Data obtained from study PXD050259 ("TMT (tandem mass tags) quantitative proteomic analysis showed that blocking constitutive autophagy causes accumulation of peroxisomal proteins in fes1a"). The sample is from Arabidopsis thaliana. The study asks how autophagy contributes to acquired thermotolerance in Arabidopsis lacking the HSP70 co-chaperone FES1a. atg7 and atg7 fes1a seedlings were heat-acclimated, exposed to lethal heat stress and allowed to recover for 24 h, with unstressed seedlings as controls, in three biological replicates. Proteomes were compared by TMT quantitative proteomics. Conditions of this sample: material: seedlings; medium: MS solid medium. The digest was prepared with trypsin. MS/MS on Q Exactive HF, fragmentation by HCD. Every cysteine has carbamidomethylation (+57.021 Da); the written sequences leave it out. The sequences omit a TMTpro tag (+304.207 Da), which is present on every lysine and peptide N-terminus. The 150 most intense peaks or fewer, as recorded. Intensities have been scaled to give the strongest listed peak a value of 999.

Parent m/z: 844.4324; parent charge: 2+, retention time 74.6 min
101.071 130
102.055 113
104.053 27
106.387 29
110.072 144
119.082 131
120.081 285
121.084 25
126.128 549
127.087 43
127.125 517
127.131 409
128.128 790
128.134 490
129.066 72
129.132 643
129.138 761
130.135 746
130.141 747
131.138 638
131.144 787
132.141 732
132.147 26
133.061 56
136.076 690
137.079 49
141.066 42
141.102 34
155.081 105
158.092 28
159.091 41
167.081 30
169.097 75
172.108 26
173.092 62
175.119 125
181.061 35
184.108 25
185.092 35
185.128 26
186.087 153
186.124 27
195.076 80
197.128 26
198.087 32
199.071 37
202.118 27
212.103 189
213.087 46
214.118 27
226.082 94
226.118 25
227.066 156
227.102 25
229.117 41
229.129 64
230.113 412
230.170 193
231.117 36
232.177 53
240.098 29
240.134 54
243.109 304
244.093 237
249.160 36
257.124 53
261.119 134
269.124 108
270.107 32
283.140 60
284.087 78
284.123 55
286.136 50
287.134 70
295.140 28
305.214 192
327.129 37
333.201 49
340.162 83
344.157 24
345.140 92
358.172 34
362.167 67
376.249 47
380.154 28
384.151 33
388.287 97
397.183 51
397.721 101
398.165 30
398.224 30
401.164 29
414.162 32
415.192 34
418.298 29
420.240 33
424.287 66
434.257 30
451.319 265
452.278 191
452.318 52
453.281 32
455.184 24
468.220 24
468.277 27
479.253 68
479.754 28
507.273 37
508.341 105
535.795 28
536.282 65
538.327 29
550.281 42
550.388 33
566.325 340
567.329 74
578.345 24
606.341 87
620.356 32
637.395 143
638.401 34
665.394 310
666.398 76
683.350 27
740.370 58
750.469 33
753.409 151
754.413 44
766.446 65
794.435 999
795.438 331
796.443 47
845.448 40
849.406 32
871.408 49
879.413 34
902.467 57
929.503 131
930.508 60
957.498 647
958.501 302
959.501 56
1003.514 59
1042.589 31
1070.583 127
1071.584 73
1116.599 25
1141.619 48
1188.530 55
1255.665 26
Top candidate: FNVEYIAGGATQN [0.99]
Molecular formula: C69[13C]7H115N17[15N]2O24
Error: -2.1 ppm
Matched intensity: 77%
Bonds covered: 10 of 12
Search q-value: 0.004
Residues the ladder does not order: Q12-N13
Matched peaks:
261.119 y2
362.167 y3
452.278 b1
566.325 b2
665.394 b3
794.435 b4
957.498 b5
1070.583 b6
1141.619 b7
1255.665 b9
243.109 y2-H2O
244.093 y2-NH3
344.157 y3-H2O
345.140 y3-NH3
415.192 y4-H2O
424.287 a1
538.327 a2
637.395 a3
766.446 a4
929.503 a5
1042.589 a6
129.066 AG internal
155.081 AT-H2O internal
173.092 AT internal
185.128 IA internal
186.087 AGG internal
186.124 NV-CO internal
202.118 TQ-CO internal
212.103 TQ-H2O internal
214.118 NV internal
229.117 VE internal
230.113 TQ internal
257.124 AGGA internal
287.134 GGAT internal
358.172 GATQ internal
101.071 immonium Q
102.055 immonium E
120.081 immonium F
136.076 immonium Y
305.214 intact tag
126.128 reporter
127.125 reporter
127.131 reporter
128.128 reporter
128.134 reporter
129.132 reporter
129.138 reporter
130.135 reporter
130.141 reporter
131.138 reporter
131.144 reporter
132.141 reporter
132.147 reporter
121.084 immonium F iso1
137.079 immonium Y iso1
231.117 TQ internal iso1
453.281 b1 iso1
567.329 b2 iso1
638.401 a3 iso1
666.398 b3 iso1
795.438 b4 iso1
796.443 b4 iso2
930.508 a5 iso1
958.501 b5 iso1
959.501 b5 iso2
1071.584 b6 iso1